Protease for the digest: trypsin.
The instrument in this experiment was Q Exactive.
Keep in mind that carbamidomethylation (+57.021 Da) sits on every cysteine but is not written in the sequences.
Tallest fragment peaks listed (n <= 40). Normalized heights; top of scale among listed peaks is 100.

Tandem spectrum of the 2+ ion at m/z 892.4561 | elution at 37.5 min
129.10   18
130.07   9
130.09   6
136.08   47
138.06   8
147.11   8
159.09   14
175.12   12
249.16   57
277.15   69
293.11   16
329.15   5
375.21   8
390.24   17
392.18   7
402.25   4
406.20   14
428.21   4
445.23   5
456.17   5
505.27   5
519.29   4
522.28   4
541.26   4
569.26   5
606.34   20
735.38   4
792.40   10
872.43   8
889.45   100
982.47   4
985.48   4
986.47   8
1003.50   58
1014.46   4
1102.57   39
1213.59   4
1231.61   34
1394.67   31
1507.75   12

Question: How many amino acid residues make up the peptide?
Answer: Number of residues: 15.

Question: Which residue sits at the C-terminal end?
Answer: Residue: arginine (R).

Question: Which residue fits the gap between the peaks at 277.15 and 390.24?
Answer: Gap: 113.09 | Match: leucine or isoleucine (L/I) | Residue mass: 113.08

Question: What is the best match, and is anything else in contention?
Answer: YLLYEVNPGEGFNLR
ID confidence: 99%

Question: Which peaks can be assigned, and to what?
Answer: [(889.45, "y8"), (277.15, "b2"), (1003.50, "y9"), (249.16, "a2"), (136.08, "imm. Y"), (1102.57, "y10"), (1231.61, "y11"), (1394.67, "y12"), (606.34, "y5"), (390.24, "b3"), (293.11, "int. YE"), (406.20, "int. LYE"), (1507.75, "y13"), (175.12, "y1"), (792.40, "y7"), (986.47, "y9-NH3"), (872.43, "y8-NH3"), (392.18, "int. YEV"), (505.27, "int. LYEV"), (445.23, "y8 2+"), (985.48, "y9-H2O"), (1213.59, "y11-H2O"), (735.38, "y6"), (402.25, "y3")]

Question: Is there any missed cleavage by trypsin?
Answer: No missed cleavages.

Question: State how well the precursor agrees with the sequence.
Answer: Computed m/z 892.4543, giving +2.0 ppm error.

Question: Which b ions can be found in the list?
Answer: b2 and b3.

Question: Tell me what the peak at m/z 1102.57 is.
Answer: m/z 1102.57 is labelled y10, which refers to the last 10 residues (VNPGEGFNLR), charge 1+.